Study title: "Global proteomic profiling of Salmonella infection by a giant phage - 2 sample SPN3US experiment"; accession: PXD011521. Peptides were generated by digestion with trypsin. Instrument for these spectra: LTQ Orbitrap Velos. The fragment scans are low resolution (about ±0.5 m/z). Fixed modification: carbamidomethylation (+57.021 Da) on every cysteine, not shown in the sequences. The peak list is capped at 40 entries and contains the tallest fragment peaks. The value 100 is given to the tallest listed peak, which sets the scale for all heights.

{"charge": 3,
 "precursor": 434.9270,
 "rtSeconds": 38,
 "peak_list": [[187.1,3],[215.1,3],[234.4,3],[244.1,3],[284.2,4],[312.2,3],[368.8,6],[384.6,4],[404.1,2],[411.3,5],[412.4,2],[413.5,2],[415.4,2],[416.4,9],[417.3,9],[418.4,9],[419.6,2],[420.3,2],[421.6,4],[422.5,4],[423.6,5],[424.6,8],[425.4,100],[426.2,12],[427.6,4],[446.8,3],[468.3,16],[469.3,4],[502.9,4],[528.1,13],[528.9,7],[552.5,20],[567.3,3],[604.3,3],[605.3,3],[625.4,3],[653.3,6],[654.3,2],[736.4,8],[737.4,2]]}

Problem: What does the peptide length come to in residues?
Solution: 12 residues.

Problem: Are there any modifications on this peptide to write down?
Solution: No.

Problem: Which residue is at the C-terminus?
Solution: The residue is arginine (R).

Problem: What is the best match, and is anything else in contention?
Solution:
* AQVRPLAVGVHR: 99%

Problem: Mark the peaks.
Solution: y10(2+) = 552.5, y4 = 468.3, y8-NH3(2+) = 416.4, b8(2+) = 418.4, y8(2+) = 424.6, b7 = 736.4, y3 = 411.3, y4 isotope = 469.3, y9(2+) = 502.9, y5 = 567.3, y2 = 312.2, b9(2+) = 446.8, b7 isotope = 737.4

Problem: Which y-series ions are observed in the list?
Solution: y2, y3, y4, y5, y8, y9 and y10.

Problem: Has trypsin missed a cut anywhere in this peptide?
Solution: It has none.

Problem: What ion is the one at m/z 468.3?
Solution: Identity of m/z 468.3: y4 - the last 4 residues (GVHR), charge 1+.

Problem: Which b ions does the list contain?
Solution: b7, b8 and b9.